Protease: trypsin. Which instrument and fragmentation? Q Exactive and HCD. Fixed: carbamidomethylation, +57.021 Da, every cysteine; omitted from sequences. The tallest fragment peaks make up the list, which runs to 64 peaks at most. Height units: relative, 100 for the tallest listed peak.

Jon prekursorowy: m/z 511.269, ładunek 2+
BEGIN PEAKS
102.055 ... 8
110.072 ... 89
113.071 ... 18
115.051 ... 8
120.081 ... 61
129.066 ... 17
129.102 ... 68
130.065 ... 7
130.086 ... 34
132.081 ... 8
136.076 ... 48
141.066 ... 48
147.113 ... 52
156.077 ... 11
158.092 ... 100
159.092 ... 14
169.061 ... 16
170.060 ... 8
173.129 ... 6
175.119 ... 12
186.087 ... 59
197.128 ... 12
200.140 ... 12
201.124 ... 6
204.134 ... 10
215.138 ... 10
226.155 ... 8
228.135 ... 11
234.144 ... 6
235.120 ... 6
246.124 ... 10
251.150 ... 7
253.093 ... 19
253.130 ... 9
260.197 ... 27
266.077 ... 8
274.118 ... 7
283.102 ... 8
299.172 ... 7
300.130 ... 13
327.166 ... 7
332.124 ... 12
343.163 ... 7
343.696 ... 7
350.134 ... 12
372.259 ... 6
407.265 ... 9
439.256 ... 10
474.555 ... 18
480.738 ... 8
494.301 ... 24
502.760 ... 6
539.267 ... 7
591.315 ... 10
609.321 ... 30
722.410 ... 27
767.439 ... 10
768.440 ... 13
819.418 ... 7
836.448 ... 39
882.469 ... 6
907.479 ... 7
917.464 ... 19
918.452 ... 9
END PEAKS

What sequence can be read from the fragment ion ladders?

The neutral mass calculated from the precursor m/z 511.269 and charge 2+ is 1020.523 Da.

Beginning at water plus a proton (19.018), read the y ions from the C-terminus:
y1 147.113: +128.095 = K
y2 260.197: +113.084 = L/I
y3 407.265: +147.068 = F
y4 494.301: +87.036 = S
y5 609.321: +115.020 = D
y6 722.410: +113.089 = L/I
y7 836.448: +114.038 = N
y8 907.479: +71.031 = A
From: last y ion; to: whole peptide (MH+); difference: 114.05 = N

The b-ion series, read from the N-terminus, with a start of 1.007 (one proton):
b2 186.087: +185.080 = a gap that fits A + N, or G + Q (order open)
b3 300.130: +114.043 = N

The peptide that matches is NANIDSFLK, with a calculated mass of 1020.524 Da. The masses do not tell L from I, so that choice is not read from the ladders.

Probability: 99%
Peak identities: 120.08 F immonium; 129.10 y_1-18; 130.09 y_1-17; 147.11 y_1; 158.09 a_2; 169.06 b_2-17; 186.09 b_2; 200.14 internal-NI-28; 228.14 internal-NI; 260.20 y_2; 283.10 b_3-17; 299.17 internal-ANI; 300.13 b_3; 332.12 internal-DSF-18; 343.16 internal-NID; 350.13 internal-DSF; 407.27 y_3; 494.30 y_4; 502.76 p-17^2; 591.32 y_5-18; 609.32 y_5; 722.41 y_6; 819.42 y_7-17; 836.45 y_7; 907.48 y_8